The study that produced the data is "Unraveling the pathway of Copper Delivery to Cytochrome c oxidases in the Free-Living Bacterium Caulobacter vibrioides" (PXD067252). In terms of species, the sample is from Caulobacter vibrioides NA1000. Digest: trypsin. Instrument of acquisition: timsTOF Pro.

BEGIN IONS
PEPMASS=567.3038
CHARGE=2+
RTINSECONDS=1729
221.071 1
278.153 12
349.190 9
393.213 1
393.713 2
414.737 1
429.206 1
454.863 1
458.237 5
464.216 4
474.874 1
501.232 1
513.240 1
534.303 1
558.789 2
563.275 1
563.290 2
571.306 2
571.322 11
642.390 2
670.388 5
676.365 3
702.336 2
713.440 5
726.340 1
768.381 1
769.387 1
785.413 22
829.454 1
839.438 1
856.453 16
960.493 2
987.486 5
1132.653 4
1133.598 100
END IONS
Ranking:
- RVSDIVDAMK | high, 99%
PTMs: none
Monoisotopic mass: 1132.5910 Da
Mass error: +1.8 ppm
Cleavages seen: 6 of 9
From protein: DNA topoisomerase 1 (topA, A0A0H3CA12)
Residues: 61-70
Order not fixed by the main ion series: R1-D4
Assignments: 278.153 y2; 349.190 y3; 393.213 b7^2; 458.237 b4; 464.216 y4; 558.789 prec-NH3^2; 563.290 y5; 571.322 b5; 642.390 a6; 670.388 b6; 676.365 y6; 768.381 b7-NH3; 785.413 b7; 839.438 b8-NH3; 856.453 b8; 987.486 b9; 1133.598 prec